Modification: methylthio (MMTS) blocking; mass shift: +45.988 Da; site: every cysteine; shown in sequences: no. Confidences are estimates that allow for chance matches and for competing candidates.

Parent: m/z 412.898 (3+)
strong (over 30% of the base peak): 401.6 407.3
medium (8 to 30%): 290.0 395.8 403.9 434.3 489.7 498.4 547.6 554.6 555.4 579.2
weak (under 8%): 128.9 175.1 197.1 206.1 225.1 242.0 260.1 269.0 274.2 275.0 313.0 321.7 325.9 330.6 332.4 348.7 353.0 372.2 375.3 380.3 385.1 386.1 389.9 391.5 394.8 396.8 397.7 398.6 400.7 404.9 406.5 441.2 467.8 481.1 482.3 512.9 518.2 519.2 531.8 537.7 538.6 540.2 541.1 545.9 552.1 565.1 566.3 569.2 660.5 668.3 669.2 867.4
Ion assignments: y1+ at 175.1, y2+ at 274.2, y4+ at 540.2, y5+ at 668.3, y7+ at 867.4, y7++ at 434.3, y7+++ at 290.0, y8++ at 498.4, y9++ at 554.6, b4+ at 441.2, b5+ at 569.2, b9++ at 531.8, y8-H2O++ or y8-NH3++ at 489.7, precursor-H2O+++ at 407.3, y4+ iso1 at 541.1, y5+ iso1 at 669.2
Leading candidate: KLQAQQEHVR
Probability correct: 99%
Modifications: none | Chemical formula: C52H89N19O16 | Monoisotopic mass: 1235.6735 Da | Bond coverage: 8 of 9 | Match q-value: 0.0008 | Measured neutral mass: 1235.672 Da | Order taken from the database: E7-H8

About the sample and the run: Species listed for the study: Caenorhabditis elegans and Homo sapiens. Experimental condition: material: whole worms; genotype: HA::PAQR-2 (endogenous tag); extract: anti-HA immunoprecipitate; method: Orbitrap Fusion, CID ion trap. Digestion protease: trypsin. Fragmentation: CID. Fragment m/z values are accurate only to about 0.5.